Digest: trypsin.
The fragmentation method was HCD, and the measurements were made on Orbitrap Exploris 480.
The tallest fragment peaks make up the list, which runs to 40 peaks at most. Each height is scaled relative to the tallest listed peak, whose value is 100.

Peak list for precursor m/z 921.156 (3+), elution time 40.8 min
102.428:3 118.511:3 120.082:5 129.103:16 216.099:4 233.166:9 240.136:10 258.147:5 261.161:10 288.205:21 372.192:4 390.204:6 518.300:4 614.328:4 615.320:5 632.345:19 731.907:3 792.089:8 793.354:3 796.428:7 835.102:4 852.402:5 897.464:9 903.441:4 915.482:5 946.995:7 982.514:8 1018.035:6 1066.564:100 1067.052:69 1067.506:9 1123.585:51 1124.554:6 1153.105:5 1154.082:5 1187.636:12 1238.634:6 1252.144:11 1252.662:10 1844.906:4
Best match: NTIKPLVDKWTMASGNSILM(+15.99)LAEGR, probability 35%; or NTIKPLVDKWTM(+15.99)ASGNSILMLAEGR, probability 25%
The site of the modification is ambiguous.
Measured neutral mass: 2760.446 Da
Peak labels under the best match: 915.482 (prec-NH3(3+)); 1153.105 (y21(2+)); 216.099 (b2)